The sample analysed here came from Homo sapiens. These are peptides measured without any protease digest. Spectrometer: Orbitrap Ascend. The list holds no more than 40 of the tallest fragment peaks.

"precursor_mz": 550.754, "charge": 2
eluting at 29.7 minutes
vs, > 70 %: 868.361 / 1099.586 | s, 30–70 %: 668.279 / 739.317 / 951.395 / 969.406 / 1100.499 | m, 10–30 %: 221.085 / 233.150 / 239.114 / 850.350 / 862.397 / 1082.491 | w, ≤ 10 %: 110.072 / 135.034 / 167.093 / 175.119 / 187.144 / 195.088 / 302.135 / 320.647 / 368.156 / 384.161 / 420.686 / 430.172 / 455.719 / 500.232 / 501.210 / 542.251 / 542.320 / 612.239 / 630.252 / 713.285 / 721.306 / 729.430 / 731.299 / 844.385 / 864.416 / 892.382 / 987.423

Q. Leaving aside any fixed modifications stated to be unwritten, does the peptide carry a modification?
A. No, nothing to report.

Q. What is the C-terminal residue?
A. Leucine or isoleucine [L/I].

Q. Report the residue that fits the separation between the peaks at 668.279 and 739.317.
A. The difference is 71.038, which corresponds to alanine (A), residue mass 71.037.

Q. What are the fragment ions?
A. 110.072 = imm. H, 233.150 = y2, 239.114 = b2, 302.135 = int AET, 368.156 = b3, 430.172 = int HEY, 500.232 = y8 2+, 501.210 = int EYHA, 668.279 = b5, 721.306 = b6-H2O, 739.317 = b6, 844.385 = y7-H2O, 850.350 = b7-H2O, 862.397 = y7, 868.361 = b7, 951.395 = b8-H2O, 969.406 = b8, 1100.499 = parent

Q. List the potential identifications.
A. THEYHAETI 99%

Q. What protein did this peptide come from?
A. Pyruvate kinase PKM (PKM, P14618), residues 80 to 88.

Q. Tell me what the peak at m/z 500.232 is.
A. m/z 500.232 represents y8 2+, namely the last 8 residues (HEYHAETI), charge 2+.